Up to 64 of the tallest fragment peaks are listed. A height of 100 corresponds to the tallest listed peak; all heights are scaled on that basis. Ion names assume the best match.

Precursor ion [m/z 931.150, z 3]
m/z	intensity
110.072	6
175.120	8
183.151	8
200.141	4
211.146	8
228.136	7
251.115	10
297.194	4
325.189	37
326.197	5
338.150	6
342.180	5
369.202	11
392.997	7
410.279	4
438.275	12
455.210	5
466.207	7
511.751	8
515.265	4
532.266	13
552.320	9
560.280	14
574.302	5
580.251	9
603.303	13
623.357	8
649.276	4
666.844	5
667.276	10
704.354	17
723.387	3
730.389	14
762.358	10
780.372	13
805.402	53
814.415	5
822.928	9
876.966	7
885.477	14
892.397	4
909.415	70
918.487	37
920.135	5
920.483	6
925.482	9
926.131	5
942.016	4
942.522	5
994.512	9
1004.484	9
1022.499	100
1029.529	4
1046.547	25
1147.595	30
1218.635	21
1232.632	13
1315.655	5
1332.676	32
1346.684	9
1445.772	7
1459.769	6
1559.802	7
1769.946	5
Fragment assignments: 175.12 (y1 +R) | 369.20 (y3 +GH) | 532.27 (y4 +Y) | 603.30 (y5 +A) | 704.35 (y6 +T) | 805.40 (y7 +T) | 918.49 (y8 +I) | 1046.55 (y9 +Q) | 1147.60 (y10 +T) | 574.30 (y10²⁺) | 1218.64 (y11 +A) | 1332.68 (y12 +N) | 666.84 (y12²⁺) | 1445.77 (y13 +I) | 723.39 (y13²⁺) | 1559.80 (y14 +N) | 1769.95 (y16 +PI) | 885.48 (y16²⁺) | 942.02 (y17²⁺ +L) | 251.12 (b2 +(+42.01)-AH) | 338.15 (b3 +S) | 466.21 (b4 +Q) | 580.25 (b5 +N) | 780.37 (b7 +SL) | 909.42 (b8 +E) | 455.21 (b8²⁺) | 1022.50 (b9 +L) | 511.75 (b9²⁺) | 560.28 (b10²⁺ +P) | 1232.63 (b11 +I) | 1346.68 (b12 +N) | 1459.77 (b13 +I) | 730.39 (b13²⁺) | 822.93 (b15²⁺ +NA) | 1029.53 (y9-NH3) | 515.27 (y9-NH3²⁺) | 1315.66 (y12-NH3) | 876.97 (y16-NH3²⁺) | 649.28 (b6-H2O) | 762.36 (b7-H2O) | 892.40 (b8-NH3) | 1004.48 (b9-H2O) | 814.42 (b15-NH3²⁺) | 925.48 (p-NH3³⁺) | 183.15 (internal LP-CO) | 200.14 (internal IN-CO) | 211.15 (internal LP) | 228.14 (internal IN) | 325.19 (internal PIN) | 342.18 (internal NIN) | 438.28 (internal LPIN) | 552.32 (internal PININ) | 623.36 (internal PININA) | 110.07 (Imm-H) | 942.52 (y17²⁺ M+1)
Matches: {"(+42.01)-AHSQNSLELPININATQITTAYGHR": "high"}
Modified residues: acetylation on the N-terminus; Molecular formula: C120H191N37O40; Calculated mass: 2790.4049 Da; Bonds covered: 21 of 24; Source protein: Radial spoke head 14 homolog (RSPH14, Q9UHP6); Organism: Homo sapiens; Measured neutral mass: 2790.428 Da; Order not shown by the fragments: A1-H2, S6-L7, G23-H24

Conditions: The sample comes from Homo sapiens. Proteins were cut into peptides with trypsin. Spectra were acquired by HCD fragmentation.